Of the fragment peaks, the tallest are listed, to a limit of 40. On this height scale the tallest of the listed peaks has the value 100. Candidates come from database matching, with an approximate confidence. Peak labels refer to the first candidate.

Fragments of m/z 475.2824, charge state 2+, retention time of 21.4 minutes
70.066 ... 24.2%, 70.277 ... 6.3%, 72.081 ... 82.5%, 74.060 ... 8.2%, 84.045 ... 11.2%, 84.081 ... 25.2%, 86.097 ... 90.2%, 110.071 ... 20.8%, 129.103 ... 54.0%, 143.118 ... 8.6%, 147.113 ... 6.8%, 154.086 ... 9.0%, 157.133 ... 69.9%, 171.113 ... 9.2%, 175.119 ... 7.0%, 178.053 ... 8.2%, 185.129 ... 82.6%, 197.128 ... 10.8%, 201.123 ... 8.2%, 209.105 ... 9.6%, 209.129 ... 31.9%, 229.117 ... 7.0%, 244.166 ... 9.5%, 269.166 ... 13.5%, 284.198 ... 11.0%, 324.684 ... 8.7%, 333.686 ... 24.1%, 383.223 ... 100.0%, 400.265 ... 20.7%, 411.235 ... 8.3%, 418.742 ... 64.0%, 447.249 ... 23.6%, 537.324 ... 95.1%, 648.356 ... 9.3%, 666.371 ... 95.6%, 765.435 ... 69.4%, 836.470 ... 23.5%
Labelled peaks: 147.11: y1, 244.17: y2, 400.27: y3, 537.32: y4, 269.17: y4++, 666.37: y5, 333.69: y5++, 765.44: y6, 383.22: y6++, 836.47: y7, 418.74: y7++, 185.13: b2, 284.20: b3, 129.10: y1-H2O, 648.36: y5-H2O, 324.68: y5-H2O++, 157.13: a2, 143.12: int AV-CO, 171.11: int AV, 201.12: int VE-CO, 229.12: int VE, 70.07: Imm-P, 72.08: Imm-V, 84.05: Imm-E-H2O, 84.08: Imm-K-NH3, 86.10: Imm-L/I, 110.07: Imm-H
Candidates:
  LAVEHRPK - 99%
Molecular formula: C42H72N14O11 | Cleavages seen: 7 of 7 | Protein: Serine hydroxymethyltransferase (glyA, A0A9R0U773) | Organism: Amycolatopsis mediterranei | Precursor neutral mass: 948.550 Da

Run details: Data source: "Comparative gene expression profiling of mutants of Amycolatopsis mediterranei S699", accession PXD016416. The biological source of the sample is Amycolatopsis mediterranei S699. Cleaved with trypsin. What were the spectra measured on? Q Exactive.